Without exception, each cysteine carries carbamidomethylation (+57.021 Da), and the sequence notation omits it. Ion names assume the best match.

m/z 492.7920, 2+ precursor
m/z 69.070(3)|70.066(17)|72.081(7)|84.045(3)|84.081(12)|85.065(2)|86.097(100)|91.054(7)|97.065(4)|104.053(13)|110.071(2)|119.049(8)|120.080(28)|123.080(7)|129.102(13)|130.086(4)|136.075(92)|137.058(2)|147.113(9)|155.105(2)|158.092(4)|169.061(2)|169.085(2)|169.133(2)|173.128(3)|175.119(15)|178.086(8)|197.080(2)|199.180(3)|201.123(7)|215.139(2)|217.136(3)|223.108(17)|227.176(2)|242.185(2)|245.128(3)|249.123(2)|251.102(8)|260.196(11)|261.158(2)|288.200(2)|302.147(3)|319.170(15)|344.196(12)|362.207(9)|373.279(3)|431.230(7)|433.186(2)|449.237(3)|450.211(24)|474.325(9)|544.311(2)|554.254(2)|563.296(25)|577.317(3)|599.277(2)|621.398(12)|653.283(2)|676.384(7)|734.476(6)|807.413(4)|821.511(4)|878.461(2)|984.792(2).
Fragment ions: y(1) 147.113 | y(2) 260.196 | y(3) 373.279 | y(4) 474.325 | y(5) 621.398 | y(6) 734.476 | y(7) 821.511 | b(2) 251.102 | y(1)-H2O 129.102 | y(1)-NH3 130.086 | y(2)-H2O 242.185 | a(2) 223.108 | internal-SI-CO 173.128 | internal-IL-CO 199.180 | internal-SI 201.123 | internal-TI 215.139 | internal-IL 227.176 | internal-FT 249.123 | internal-IF 261.158 | internal-IFT-H2O 344.196 | internal-IFT 362.207 | internal-SIFT 449.237 | immonium K-NH3 84.081 | immonium L/I 86.097 | immonium F 120.080 | immonium Y 136.075
Putative peptide: YSIFTILK
Estimated confidence: confident
Mods: none
Calculated monoisotopic mass: 983.5692 Da
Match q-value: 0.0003
Protein match: SLC22A4_5 (MEDL_7902, A0A8S3Q826)
Residues: 1361-1368
Taxon: Mytilus edulis
Measured neutral mass: 983.569 Da
Order taken from the database: none

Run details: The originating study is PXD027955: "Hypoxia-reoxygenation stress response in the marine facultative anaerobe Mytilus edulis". The sample was prepared from Mytilus edulis. Recorded for this sample: material: digestive gland mitochondria; extract: phosphoprotein enrichment; treatment: hypoxia-reoxygenation (10 min anoxia, 15 min reoxygenation). Digestion protease: trypsin. Instrument used: Q Exactive.